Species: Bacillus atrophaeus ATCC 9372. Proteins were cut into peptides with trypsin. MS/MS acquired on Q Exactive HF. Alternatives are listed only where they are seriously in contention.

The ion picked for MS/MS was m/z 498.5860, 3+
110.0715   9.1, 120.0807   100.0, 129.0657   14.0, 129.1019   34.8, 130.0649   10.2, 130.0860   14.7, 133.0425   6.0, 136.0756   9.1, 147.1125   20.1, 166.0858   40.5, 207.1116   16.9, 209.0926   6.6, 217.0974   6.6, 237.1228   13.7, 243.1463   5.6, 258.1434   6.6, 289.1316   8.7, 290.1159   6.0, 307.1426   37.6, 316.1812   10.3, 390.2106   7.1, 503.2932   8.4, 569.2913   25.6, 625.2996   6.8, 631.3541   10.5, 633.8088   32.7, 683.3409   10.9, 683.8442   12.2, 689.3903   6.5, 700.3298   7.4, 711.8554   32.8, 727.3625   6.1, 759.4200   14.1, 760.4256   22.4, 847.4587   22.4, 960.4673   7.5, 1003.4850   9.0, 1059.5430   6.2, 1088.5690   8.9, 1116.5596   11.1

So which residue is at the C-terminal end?
Residue: lysine (K).

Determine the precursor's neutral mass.
Applying (m/z − 1.00728) × 3 yields 1492.736 Da.

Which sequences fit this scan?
{"AGVEIRGDEFIC[+57.0215]K": "99%"}

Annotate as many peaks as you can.
147.1125 (y1), 307.1426 (y2), 569.2913 (y9++), 633.8088 (y10++), 683.3409 (y11++), 711.8554 (y12++), 129.0657 (b2), 129.1019 (y1-H2O), 130.0860 (y1-NH3), 289.1316 (y2-H2O), 290.1159 (y2-NH3), 625.2996 (y10-NH3++), 120.0807 (imm. F), 133.0425 (imm. C(cam)), 683.8442 (y11++ 13C)